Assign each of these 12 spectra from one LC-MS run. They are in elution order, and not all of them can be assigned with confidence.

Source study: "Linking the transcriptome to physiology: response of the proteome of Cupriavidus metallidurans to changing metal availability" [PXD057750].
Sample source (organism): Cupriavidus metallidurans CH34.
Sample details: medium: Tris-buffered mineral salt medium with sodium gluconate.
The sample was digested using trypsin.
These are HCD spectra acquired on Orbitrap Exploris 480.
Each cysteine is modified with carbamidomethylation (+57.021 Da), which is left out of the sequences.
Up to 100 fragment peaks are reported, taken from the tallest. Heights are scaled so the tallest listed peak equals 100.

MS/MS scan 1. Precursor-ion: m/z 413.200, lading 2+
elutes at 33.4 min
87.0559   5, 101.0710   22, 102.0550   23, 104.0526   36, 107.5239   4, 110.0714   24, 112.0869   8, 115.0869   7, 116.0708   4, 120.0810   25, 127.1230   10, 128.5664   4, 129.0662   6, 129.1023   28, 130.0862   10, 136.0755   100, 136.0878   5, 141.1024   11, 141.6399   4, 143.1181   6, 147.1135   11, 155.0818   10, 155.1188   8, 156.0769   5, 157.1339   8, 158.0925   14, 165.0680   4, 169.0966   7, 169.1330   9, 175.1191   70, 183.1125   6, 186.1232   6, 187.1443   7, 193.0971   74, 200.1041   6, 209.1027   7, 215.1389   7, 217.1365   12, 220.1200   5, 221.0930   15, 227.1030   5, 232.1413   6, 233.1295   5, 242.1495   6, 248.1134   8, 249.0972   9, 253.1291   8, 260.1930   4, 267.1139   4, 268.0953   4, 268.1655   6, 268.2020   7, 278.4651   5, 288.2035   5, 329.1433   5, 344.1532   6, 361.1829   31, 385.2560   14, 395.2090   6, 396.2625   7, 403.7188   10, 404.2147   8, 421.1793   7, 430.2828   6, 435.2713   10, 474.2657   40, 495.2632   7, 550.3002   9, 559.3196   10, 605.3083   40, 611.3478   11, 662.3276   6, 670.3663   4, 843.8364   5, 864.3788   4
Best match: GYMIADR
Estimated probability: 85%
Close rivals: other - 15%
Mods: none
Molecular formula: C35H56N10O11S
Protein: Protein GrpE (grpE, Q1LPN6)
Observed mass: 824.385 Da
Assigned peaks: 104.0526: imm M | 112.0869: imm R-NH3 | 136.0755: imm Y | 158.0925: y1-NH3 | 175.1191: y1 | 193.0971: a2 | 221.0930: b2 | 344.1532: y3-NH3 | 361.1829: y3 | 474.2657: y4 | 605.3083: y5

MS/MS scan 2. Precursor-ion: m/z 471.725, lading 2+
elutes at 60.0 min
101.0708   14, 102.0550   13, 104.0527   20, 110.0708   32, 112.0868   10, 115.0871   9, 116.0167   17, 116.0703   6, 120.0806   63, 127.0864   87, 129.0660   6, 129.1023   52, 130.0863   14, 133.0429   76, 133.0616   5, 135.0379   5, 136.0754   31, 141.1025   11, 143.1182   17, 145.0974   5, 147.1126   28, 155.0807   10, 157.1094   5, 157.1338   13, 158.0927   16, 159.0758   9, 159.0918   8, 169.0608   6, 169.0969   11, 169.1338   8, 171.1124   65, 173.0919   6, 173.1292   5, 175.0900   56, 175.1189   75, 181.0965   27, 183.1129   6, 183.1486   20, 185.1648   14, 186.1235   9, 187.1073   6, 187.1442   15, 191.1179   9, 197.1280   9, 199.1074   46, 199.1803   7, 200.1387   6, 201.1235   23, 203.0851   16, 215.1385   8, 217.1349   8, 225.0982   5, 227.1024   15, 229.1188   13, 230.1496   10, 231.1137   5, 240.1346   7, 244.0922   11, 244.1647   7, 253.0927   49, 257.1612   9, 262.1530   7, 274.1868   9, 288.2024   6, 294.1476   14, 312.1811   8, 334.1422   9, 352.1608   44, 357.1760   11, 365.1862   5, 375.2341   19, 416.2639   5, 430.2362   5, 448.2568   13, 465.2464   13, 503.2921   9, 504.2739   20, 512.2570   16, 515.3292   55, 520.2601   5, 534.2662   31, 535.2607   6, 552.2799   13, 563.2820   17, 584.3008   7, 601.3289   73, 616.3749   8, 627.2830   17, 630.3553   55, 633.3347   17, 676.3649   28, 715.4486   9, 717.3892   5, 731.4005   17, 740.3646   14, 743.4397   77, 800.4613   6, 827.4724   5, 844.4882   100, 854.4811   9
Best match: AMLDFAM[Oxidation]K
Estimated probability: 90%
Mods: oxidation on M7
Molecular formula: C41H67N9O12S2
Protein: Alkylhydroperoxidase AhpD core:Uncharacterized peroxidase-related protein (Rmet_0758, Q1LQD2)
Observed mass: 941.435 Da
Assigned peaks: 104.0527: imm M | 120.0806: imm F | 129.1023: y1-H2O | 130.0863: y1-NH3 | 147.1126: y1 | 175.0900: a2 | 203.0851: b2 | 230.1496: y2-CH4SO | 294.1476: y2 | 365.1862: y3 | 448.2568: y4-CH4SO | 512.2570: y4 | 563.2820: y5-CH4SO | 627.2830: y5 | 676.3649: y6-CH4SO | 740.3646: y6
Looks chimeric with: DHVLSVCPELSR (3+, m/z 471.24): 175.1189: y1 | 253.0927: b2 | 262.1530: y2 | 352.1608: b3 | 375.2341: y3 | 465.2464: b4 | 552.2799: b5 | 601.3289: y5

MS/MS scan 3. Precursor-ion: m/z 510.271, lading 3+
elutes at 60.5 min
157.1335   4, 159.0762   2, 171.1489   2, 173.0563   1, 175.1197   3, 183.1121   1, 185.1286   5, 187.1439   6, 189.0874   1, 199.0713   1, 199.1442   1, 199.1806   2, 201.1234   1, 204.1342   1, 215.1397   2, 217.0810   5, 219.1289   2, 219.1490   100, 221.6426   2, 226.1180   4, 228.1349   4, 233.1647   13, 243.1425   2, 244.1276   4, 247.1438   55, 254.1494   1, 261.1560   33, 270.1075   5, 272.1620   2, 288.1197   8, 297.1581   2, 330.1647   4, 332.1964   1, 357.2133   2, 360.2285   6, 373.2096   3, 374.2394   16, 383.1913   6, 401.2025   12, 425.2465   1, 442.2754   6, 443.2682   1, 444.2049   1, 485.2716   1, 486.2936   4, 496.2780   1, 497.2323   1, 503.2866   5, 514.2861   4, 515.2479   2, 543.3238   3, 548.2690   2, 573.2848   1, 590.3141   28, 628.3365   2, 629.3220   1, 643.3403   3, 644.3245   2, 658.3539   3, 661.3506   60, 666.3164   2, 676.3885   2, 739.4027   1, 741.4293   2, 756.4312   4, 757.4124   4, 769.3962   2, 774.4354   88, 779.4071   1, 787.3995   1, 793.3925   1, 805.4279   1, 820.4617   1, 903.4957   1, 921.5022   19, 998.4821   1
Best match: LNSVSELQDTPAVR
Estimated probability: 90%
Mods: none
Molecular formula: C64H109N19O24
Protein: Large ribosomal subunit protein uL30 (rpmD, Q1LI55)
Observed mass: 1527.791 Da
Assigned peaks: 175.1197: y1 | 221.6426: y4(2+) | 228.1349: b2 | 272.1620: y5(2+) | 297.1581: b3-H2O | 425.2465: y4-NH3 | 442.2754: y4 | 543.3238: y5 | 658.3539: y6 | 769.3962: y7-NH3
Looks chimeric with: VFLASEINK (2+, m/z 510.79): 247.1438: b2 | 261.1560: y2 | 360.2285: b3 | 374.2394: y3 | 503.2866: y4 | 590.3141: y5 | 661.3506: y6 | 774.4354: y7 | 921.5022: y8

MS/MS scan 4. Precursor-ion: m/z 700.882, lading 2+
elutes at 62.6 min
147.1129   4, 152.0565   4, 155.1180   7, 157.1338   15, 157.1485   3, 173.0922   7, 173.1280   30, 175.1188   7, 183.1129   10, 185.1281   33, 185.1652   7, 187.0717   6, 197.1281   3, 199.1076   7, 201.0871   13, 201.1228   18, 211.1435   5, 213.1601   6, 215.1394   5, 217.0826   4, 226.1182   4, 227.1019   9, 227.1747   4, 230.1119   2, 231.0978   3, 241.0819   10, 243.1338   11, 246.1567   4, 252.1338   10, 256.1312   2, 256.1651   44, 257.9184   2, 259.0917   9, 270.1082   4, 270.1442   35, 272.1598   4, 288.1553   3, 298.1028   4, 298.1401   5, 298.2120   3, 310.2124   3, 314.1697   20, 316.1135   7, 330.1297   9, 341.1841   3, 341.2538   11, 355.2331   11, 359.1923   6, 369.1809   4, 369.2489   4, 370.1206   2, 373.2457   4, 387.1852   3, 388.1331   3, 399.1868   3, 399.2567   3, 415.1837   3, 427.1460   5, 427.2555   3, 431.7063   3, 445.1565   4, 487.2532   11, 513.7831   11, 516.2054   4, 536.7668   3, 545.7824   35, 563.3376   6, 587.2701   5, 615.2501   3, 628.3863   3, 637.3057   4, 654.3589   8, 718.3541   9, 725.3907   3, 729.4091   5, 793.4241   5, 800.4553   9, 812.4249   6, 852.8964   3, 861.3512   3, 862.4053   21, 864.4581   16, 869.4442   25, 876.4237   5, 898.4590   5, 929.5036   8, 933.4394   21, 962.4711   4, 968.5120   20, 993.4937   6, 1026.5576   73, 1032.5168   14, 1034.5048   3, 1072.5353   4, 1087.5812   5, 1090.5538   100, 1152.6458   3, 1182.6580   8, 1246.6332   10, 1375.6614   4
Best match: IAAIVGSAPVM[Oxidation]EAR
Estimated probability: 99%
Mods: oxidation on M11
Molecular formula: C60H105N17O19S
Protein: Protein-L-isoaspartate O-methyltransferase (pcm, Q1LJU4)
Observed mass: 1399.749 Da
Assigned peaks: 157.1338: a2 | 175.1188: y1 | 185.1281: b2 | 246.1567: y2 | 256.1312: internal SAP | 256.1651: b3 | 341.2538: a4 | 355.2331: internal AAIV | 369.2489: b4 | 654.3589: y6-CH4SO | 718.3541: y6 | 725.3907: y7-CH4SO | 812.4249: y8-CH4SO | 869.4442: y9-CH4SO | 876.4237: y8 | 933.4394: y9 | 968.5120: y10-CH4SO | 1026.5576: b11 | 1032.5168: y10

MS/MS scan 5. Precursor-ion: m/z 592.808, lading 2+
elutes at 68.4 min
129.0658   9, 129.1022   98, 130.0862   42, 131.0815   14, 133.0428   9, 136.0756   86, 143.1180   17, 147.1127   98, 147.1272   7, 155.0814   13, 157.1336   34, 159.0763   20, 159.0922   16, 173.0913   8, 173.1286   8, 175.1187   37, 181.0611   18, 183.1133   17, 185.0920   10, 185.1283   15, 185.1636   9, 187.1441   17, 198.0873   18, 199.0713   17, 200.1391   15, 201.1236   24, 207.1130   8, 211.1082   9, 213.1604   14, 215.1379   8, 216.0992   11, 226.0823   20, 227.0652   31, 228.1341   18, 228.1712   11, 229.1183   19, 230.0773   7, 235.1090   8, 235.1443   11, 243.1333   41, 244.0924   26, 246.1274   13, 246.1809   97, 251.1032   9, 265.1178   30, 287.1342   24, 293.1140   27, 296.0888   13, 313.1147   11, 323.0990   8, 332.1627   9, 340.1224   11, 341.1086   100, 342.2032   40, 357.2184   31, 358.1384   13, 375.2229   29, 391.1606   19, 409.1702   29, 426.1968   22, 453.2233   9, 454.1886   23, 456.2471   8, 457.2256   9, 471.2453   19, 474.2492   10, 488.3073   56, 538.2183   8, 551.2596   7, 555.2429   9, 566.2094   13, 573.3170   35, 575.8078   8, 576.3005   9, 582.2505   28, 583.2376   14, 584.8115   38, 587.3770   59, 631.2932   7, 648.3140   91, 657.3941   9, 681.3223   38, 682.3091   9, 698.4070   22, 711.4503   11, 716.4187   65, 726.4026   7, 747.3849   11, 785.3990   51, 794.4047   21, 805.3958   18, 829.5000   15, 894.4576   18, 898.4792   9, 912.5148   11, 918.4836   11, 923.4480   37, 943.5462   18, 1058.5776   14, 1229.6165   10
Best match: SAQLPDVPAMR
Estimated probability: 90%
Mods: none
Molecular formula: C50H85N15O16S
Protein: Extra-cytoplasmic solute receptor (Bug) (bug, Q1LEW2)
Observed mass: 1183.601 Da
Assigned peaks: 131.0815: a2 | 159.0763: b2 | 175.1187: y1 | 287.1342: b3 | 457.2256: y4-NH3 | 474.2492: y4 | 573.3170: y5 | 785.3990: y7 | 898.4792: y8

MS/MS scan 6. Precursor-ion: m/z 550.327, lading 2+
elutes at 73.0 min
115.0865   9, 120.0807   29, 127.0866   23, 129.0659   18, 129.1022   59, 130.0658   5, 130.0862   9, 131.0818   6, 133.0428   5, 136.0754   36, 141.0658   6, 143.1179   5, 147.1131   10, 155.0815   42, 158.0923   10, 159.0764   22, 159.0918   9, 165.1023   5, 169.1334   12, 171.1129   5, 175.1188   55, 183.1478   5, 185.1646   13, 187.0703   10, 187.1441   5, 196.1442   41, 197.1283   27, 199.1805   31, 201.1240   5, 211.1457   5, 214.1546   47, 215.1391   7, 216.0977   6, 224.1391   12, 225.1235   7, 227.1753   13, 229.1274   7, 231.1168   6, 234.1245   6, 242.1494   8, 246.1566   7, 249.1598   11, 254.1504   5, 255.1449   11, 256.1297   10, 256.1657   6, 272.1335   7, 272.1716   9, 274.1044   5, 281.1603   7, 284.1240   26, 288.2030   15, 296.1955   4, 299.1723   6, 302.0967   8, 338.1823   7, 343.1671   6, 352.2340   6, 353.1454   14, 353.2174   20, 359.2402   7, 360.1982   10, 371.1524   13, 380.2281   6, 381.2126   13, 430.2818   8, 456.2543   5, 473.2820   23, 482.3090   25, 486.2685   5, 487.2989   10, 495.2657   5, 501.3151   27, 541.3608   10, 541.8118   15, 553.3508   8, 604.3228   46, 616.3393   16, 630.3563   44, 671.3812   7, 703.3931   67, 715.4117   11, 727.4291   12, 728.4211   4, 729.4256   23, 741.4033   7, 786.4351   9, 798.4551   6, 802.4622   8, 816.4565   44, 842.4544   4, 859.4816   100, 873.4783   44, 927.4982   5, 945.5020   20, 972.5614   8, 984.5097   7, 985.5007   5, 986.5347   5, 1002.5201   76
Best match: LLSAVEAGLAR
Estimated probability: 99%
Mods: none
Molecular formula: C48H86N14O15
Protein: Two-component system response regulator(CheY-like receiver) (Rmet_3559, Q1LHE5)
Observed mass: 1098.639 Da
Assigned peaks: 158.0923: y1-NH3 | 175.1188: y1 | 199.1805: a2 | 227.1753: b2 | 229.1274: y2-NH3 | 246.1566: y2 | 296.1955: b3-H2O | 359.2402: y3 | 487.2989: y5 | 541.8118: prec-NH3(2+) | 616.3393: y6 | 715.4117: y7 | 873.4783: y9
Looks chimeric with: QIGVVMLANR (2+, m/z 550.82): 242.1494: b2 | 299.1723: b3 | 360.1982: y3 | 473.2820: y4 | 604.3228: y5 | 703.3931: y6 | 802.4622: y7 | 859.4816: y8 | 972.5614: y9

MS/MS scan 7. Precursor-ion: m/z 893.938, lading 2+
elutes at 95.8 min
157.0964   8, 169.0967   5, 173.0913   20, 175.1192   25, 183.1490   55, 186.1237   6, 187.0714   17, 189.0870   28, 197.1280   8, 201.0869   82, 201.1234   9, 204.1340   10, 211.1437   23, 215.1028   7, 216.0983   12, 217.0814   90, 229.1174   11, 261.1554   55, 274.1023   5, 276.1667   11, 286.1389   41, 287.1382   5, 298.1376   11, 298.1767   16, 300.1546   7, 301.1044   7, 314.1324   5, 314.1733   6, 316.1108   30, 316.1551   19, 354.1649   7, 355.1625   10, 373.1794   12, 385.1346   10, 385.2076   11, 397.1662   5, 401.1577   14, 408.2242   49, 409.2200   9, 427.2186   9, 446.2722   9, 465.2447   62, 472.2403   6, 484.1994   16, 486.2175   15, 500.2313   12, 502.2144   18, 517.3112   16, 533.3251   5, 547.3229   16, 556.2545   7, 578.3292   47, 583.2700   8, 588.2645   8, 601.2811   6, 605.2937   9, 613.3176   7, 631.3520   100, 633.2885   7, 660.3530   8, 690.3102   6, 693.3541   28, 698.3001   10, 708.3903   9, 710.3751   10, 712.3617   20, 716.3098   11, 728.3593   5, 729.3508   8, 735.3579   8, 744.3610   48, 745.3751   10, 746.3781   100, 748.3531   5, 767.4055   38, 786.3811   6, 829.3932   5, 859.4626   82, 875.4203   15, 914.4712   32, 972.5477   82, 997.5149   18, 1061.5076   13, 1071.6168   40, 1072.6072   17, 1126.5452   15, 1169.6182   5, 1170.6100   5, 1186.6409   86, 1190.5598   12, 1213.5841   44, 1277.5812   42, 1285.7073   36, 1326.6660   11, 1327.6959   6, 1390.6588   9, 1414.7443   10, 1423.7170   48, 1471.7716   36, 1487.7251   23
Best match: AEVPLSEM[Oxidation]FGYSTALR
Estimated probability: 99%
Mods: oxidation on M8
Molecular formula: C79H123N19O26S
Protein: Elongation factor G 1 (fusA1, Q1LI29)
Observed mass: 1785.861 Da
Assigned peaks: 173.0913: a2 | 175.1192: y1 | 201.0869: b2 | 300.1546: b3 | 547.3229: y5 | 693.3541: y6-NH3 | 710.3751: y6 | 712.3617: y13-CH4SO(2+) | 735.3579: y13-H2O(2+) | 744.3610: y13(2+) | 767.4055: y7 | 914.4712: y8 | 997.5149: y9-CH4SO | 1061.5076: y9 | 1126.5452: y10-CH4SO | 1190.5598: y10 | 1213.5841: y11-CH4SO | 1277.5812: y11 | 1326.6660: y12-CH4SO | 1390.6588: y12 | 1423.7170: y13-CH4SO | 1487.7251: y13

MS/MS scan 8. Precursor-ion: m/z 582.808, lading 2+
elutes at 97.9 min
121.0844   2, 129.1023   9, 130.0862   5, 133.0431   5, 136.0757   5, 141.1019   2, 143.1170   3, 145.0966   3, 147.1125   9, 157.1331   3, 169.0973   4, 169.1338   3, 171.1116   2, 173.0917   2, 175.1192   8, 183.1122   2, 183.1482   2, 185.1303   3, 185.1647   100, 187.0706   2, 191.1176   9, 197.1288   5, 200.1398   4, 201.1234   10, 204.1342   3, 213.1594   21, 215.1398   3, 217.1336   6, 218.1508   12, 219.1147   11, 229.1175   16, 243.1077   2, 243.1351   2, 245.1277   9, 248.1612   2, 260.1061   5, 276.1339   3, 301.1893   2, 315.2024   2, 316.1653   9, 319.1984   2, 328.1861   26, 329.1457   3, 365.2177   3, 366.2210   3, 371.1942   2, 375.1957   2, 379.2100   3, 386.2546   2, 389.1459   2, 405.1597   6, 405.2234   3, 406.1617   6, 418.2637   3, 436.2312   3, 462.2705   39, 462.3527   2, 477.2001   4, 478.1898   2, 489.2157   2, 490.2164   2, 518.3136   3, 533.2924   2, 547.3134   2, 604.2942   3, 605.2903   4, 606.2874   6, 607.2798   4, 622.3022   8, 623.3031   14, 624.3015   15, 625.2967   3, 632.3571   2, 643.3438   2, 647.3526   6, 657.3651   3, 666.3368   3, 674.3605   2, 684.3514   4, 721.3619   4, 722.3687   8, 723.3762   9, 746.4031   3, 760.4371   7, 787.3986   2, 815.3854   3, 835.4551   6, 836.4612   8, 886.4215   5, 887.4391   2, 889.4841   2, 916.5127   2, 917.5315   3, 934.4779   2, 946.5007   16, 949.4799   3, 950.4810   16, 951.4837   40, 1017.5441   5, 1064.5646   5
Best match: FAGELEIVMR
Estimated probability: 90%
Mods: none
Molecular formula: C52H85N13O15S
Protein: Phospho-2-dehydro-3-deoxyheptonate aldolase (aroG, Q1LPQ1)
Observed mass: 1163.601 Da
Assigned peaks: 175.1192: y1 | 191.1176: a2 | 219.1147: b2 | 276.1339: b3 | 405.2234: y3 | 436.2312: y7-H2O(2+) | 518.3136: y4 | 647.3526: y5 | 760.4371: y6 | 889.4841: y7 | 946.5007: y8 | 1017.5441: y9
Looks chimeric with: VIDLVCPFAK (2+, m/z 581.32): 147.1125: y1 | 213.1594: b2 | 218.1508: y2 | 328.1861: b3 | 365.2177: y3 | 462.2705: y4 | 622.3022: y5 | 949.4799: y8

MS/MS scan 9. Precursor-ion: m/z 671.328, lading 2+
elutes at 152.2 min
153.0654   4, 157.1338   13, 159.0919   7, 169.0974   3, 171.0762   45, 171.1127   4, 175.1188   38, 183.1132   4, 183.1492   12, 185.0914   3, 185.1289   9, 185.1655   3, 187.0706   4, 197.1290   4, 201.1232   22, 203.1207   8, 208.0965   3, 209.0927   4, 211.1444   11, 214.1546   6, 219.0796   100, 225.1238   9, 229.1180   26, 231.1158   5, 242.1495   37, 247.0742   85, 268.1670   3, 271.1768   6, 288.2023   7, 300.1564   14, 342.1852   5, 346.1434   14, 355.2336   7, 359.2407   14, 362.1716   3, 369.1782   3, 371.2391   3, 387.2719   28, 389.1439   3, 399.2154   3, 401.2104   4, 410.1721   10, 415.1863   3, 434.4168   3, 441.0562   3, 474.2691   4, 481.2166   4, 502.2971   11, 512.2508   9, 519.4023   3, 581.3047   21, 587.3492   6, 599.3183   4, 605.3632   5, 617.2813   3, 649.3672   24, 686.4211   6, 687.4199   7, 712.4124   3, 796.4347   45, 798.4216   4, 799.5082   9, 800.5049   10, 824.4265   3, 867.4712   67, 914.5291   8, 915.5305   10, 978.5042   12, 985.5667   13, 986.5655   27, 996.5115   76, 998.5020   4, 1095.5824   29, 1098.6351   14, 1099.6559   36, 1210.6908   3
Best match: DMVEAFFDVIR
Estimated probability: 99%
Mods: none
Molecular formula: C61H92N14O18S
Protein: Integration host factor subunit alpha (ihfA, Q1LP74)
Observed mass: 1340.641 Da
Assigned peaks: 175.1188: y1 | 201.1232: internal VE-CO | 203.1207: internal MV-CO | 219.0796: a2 | 229.1180: internal VE | 231.1158: internal MV | 247.0742: b2 | 271.1768: y2-NH3 | 288.2023: y2 | 300.1564: internal VEA | 346.1434: b3 | 362.1716: internal FDV | 387.2719: y3 | 410.1721: internal FFD | 502.2971: y4 | 649.3672: y5 | 796.4347: y6 | 867.4712: y7 | 978.5042: y8-H2O | 996.5115: y8 | 1095.5824: y9
Looks chimeric with: IQIADLVLDLAR (2+, m/z 670.40): 242.1495: b2 | 355.2336: b3 | 359.2407: y3 | 474.2691: y4 | 587.3492: y5 | 686.4211: y6 | 799.5082: y7 | 914.5291: y8 | 985.5667: y9

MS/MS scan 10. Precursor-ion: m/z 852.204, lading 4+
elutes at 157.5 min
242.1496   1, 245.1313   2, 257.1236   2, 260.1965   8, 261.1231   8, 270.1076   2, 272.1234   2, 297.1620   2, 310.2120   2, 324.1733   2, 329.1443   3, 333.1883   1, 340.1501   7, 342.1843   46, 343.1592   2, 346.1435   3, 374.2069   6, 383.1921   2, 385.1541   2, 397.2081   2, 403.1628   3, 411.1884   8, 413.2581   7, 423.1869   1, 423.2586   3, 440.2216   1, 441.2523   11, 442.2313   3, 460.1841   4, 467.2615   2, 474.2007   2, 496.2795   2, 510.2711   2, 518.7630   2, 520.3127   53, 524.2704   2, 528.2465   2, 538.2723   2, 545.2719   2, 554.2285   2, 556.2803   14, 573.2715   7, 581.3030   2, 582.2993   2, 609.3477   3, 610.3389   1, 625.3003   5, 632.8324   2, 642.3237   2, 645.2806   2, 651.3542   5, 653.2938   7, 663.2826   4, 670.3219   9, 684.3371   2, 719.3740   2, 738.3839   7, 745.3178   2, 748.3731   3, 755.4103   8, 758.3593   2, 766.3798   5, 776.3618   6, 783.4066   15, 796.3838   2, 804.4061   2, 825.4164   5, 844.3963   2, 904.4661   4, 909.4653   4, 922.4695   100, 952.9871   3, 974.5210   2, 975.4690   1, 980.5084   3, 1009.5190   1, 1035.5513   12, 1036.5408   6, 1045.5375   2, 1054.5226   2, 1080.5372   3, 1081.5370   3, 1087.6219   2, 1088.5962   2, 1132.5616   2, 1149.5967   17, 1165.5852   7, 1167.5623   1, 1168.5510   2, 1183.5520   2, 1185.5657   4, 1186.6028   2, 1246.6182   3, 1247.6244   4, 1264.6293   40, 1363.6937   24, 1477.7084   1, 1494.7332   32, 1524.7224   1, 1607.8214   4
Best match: [Gln->pyro-Glu]-QVEALGQPGDILLALSTSGNSANVIAAIHAAHQR
Estimated probability: 90%
Mods: cyclisation to pyroglutamate on the N-terminus
Molecular formula: C147H241N45O48
Protein: Phosphoheptose isomerase (yraO, Q1LHS5)
Observed mass: 3404.787 Da
Assigned peaks: 340.1501: b3 | 383.1921: a4 | 411.1884: b4 | 496.2795: a5 | 524.2704: b5 | 581.3030: b6 | 582.2993: y5 | 719.3740: y6 | 909.4653: y18(2+) | 952.9871: y19(2+) | 974.5210: y9 | 1009.5190: y20(2+) | 1036.5408: y21-NH3(2+) | 1087.6219: y10 | 1149.5967: y23-NH3(2+) | 1186.6028: b12-H2O | 1607.8214: b33-NH3(2+)

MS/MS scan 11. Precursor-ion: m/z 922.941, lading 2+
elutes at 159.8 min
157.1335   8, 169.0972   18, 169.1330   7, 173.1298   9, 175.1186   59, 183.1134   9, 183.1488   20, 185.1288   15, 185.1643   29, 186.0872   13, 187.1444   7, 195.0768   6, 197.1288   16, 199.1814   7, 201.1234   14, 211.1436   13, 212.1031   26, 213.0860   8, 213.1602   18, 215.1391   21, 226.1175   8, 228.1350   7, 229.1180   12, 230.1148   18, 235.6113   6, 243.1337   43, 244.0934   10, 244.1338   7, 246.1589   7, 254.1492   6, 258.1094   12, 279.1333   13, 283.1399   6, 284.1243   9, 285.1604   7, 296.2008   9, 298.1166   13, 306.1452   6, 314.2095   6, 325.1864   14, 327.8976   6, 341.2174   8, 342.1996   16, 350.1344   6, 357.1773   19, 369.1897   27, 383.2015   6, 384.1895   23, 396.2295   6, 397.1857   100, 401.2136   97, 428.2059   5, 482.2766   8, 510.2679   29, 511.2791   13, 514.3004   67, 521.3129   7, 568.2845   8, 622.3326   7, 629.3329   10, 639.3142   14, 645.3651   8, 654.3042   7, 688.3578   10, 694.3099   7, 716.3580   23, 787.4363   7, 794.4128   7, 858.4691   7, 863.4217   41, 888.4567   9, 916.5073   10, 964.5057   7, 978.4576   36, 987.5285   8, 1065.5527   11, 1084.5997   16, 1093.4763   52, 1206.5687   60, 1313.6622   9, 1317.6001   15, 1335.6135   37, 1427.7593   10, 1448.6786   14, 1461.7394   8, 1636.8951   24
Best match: [Gln->pyro-Glu]-QWVLELDDFSDLPER
Estimated probability: 99%
Mods: cyclisation to pyroglutamate on the N-terminus
Molecular formula: C84H121N19O28
Protein: Fe-S assembly protein IscX (Rmet_1031, Q1LPK9)
Observed mass: 1843.867 Da
Assigned peaks: 175.1186: y1 | 183.1488: internal LP-CO | 185.1643: internal VL-CO | 201.1234: internal LD-CO | 211.1436: internal LP | 213.1602: internal VL | 215.1391: internal LE-CO | 229.1180: internal LD | 243.1337: internal LE | 298.1166: b2 | 342.1996: internal VLE | 350.1344: internal DFS | 369.1897: a3 | 383.2015: y3-H2O | 384.1895: y3-NH3 | 397.1857: b3 | 401.2136: y3 | 482.2766: a4 | 510.2679: b4 | 514.3004: y4 | 629.3329: y5 | 639.3142: b5 | 716.3580: y6 | 863.4217: y7 | 978.4576: y8 | 1093.4763: y9 | 1206.5687: y10 | 1317.6001: y11-H2O | 1335.6135: y11 | 1448.6786: y12

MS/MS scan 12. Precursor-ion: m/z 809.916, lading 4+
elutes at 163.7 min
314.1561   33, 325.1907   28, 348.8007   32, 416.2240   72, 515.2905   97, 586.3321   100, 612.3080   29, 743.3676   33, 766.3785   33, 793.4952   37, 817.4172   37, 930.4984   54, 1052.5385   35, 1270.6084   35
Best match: KYPVINASVDGNDIVYHGYFDIGIAVGSPR
Estimated probability: 60%
Close rivals: other - 40%
Observed mass: 3235.635 Da
Assigned peaks: 416.2240: y4 | 515.2905: y5 | 586.3321: y6 | 817.4172: y15-H2O(2+)